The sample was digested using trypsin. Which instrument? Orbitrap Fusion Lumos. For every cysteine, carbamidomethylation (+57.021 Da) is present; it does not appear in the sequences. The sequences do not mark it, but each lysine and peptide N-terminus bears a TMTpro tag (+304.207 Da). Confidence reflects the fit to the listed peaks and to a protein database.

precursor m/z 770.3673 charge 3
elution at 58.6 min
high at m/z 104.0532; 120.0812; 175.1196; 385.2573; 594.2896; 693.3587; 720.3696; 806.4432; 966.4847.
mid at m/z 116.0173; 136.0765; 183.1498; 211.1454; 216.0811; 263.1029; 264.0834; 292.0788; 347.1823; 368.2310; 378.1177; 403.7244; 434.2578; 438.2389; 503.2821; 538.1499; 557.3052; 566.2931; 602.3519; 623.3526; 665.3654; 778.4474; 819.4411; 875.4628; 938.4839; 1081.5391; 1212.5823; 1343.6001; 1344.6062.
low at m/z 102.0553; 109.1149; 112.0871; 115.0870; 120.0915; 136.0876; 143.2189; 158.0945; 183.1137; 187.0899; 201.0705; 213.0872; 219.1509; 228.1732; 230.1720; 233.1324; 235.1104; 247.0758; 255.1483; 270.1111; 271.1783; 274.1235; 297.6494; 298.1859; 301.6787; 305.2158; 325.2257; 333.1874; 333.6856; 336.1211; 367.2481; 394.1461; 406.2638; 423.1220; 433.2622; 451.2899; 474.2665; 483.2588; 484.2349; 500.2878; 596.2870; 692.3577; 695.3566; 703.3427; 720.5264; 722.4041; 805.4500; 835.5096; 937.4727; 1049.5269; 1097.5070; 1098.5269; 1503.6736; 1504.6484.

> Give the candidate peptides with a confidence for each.
ECVICMMDFVYGDPIR, firm, 99%

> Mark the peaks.
102.0553 is E immonium, 104.0532 is M immonium, 112.0871 is R-NH3 immonium, 120.0812 is F immonium, 136.0765 is Y immonium, 158.0945 is y1-NH3+, 175.1196 is y1+, 183.1498 is int PI-CO, 211.1454 is int PI, 213.0872 is int DP, 235.1104 is int DF-CO, 247.0758 is int MD, 263.1029 is int DF, 264.0834 is int CM-CO, 270.1111 is int GDP, 271.1783 is y2-NH3+, 274.1235 is int IC, 292.0788 is int CM, 305.2158 is whole tag, 336.1211 is int YGD, 367.2481 is y3-H2O+, 368.2310 is y3-NH3+, 378.1177 is int MMD, 385.2573 is y3+, 394.1461 is int MDF, 406.2638 is a1+, 423.1220 is int CMM, 434.2578 is b1+, 483.2588 is y4-NH3+, 500.2878 is y4+, 538.1499 is int CMMD, 557.3052 is y5+, 566.2931 is a2+, 594.2896 is b2+, 665.3654 is a3+, 693.3587 is b3+, 703.3427 is y6-NH3+, 720.3696 is y6+, 778.4474 is a4+, 806.4432 is b4+, 819.4411 is y7+, 938.4839 is a5+, 966.4847 is b5+, 1081.5391 is y9+, 1097.5070 is b6+, 1212.5823 is y10+, 1343.6001 is b8+, 1344.6062 is b8+ M+1

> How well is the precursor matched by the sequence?
Calc. m/z 770.3634, error +5.0 ppm.

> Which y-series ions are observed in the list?
y1, y3, y4, y5, y6, y7, y9 and y10.

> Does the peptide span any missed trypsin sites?
Zero missed sites.